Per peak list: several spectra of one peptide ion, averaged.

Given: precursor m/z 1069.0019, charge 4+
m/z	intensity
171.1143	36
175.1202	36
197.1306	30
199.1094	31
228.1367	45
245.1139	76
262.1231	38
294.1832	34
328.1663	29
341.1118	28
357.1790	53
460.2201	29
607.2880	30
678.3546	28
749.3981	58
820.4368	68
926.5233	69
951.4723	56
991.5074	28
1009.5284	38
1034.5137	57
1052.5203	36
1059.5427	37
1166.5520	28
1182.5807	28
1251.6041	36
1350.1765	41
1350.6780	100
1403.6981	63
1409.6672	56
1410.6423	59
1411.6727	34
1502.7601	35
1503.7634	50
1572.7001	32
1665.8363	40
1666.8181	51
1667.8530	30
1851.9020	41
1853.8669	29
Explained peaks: y2 +FK at 294.1832; y8 at 1059.5427; y11 +SEQ at 1403.6981; y12 +V at 1502.7601; y13 +Y at 1665.8363; y14 +W at 1851.9020; y19 2+ at 1251.6041; y21 2+ +PT at 1350.6780; b2 +IN at 228.1367; b3 +E at 357.1790; b6 +LAH at 678.3546; b7 +A at 749.3981; b8 +A at 820.4368; b9 +M at 951.4723; b10 +T at 1052.5203; b13 +N(+0.98)QD at 1410.6423; b10-H2O at 1034.5137; int. PT-CO at 171.1143; int. PT at 199.1094; y12 M+1 at 1503.7634; y13 M+1 at 1666.8181
Best match: INELAHAAMTN(+0.98)QDYPTFN(+0.98)FLQWYVSEQHEEEKLFK [0.90]
Molecular formula: C195H278N46O61S | Share of listed intensity explained: 59% | Backbone bonds with an ion: 16 of 34 | Order not fixed by the main ion series: I1-N2, L4-H6, N11-D13, P15-T16, F17-Q21, S25-Q27, H28-L33, F34-K35

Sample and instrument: The sample was prepared from Escherichia coli. Fragmented using HCD.